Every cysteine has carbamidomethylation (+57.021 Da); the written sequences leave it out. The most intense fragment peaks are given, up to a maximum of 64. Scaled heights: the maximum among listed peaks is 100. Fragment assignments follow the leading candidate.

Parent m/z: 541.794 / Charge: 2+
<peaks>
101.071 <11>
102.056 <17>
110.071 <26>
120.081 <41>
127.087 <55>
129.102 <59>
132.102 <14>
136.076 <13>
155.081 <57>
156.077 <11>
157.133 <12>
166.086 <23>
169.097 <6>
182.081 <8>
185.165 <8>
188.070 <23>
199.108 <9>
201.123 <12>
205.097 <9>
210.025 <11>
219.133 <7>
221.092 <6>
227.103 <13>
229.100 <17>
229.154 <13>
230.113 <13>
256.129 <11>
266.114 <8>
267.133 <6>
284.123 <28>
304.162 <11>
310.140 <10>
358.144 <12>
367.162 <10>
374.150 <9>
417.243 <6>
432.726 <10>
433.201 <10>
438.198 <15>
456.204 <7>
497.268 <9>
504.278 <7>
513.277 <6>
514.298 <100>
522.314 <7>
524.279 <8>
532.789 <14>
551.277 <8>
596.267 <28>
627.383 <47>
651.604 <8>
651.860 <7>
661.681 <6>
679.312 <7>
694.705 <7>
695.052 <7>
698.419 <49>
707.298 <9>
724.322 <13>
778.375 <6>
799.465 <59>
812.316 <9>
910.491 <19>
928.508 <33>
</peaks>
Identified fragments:
102.056	E immonium
127.087	a(2)
132.102	y(1)
155.081	b(2)
199.108	int PE-CO
227.103	int PE
256.129	a(3)
266.114	b(3)-H2O
284.123	b(3)
367.162	b(4)-H2O
417.243	y(3)
438.198	b(5)-H2O
456.204	b(5)
497.268	y(4)-NH3
504.278	y(9)-H2O^2
514.298	y(4)
532.789	prec-H2O^2
551.277	b(6)-H2O
627.383	y(5)
698.419	y(6)
799.465	y(7)
910.491	y(8)-H2O
928.508	y(8)
Best match: GPETAIPREL (confident, 99%)
Mods: none
Formula: C47H79N13O16
Calculated mass: 1081.5768 Da
Matched intensity: 53%
Bond coverage: 7 of 9
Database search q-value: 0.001
Protein match: Coenzyme Q-binding protein COQ10 homolog A, mitochondrial (COQ10A, Q96MF6)
Organism: Homo sapiens
Precursor neutral mass: 1081.573 Da
Order not shown by the fragments: G1-P2, R8-E9

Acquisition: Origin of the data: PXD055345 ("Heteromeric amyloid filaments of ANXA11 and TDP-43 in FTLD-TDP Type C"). The sample comes from Homo sapiens. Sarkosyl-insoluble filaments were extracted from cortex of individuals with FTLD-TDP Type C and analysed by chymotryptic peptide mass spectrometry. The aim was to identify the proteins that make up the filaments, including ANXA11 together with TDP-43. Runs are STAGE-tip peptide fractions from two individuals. Recorded for this sample: material: prefrontal cortex, sarkosyl-insoluble filament extract; clinical group: FTLD-TDP type C; extract: sarkosyl-insoluble, chymotrypsin digest; fraction: 1. Proteins were cut into peptides with chymotrypsin. MS/MS on Q Exactive Plus, fragmentation by HCD.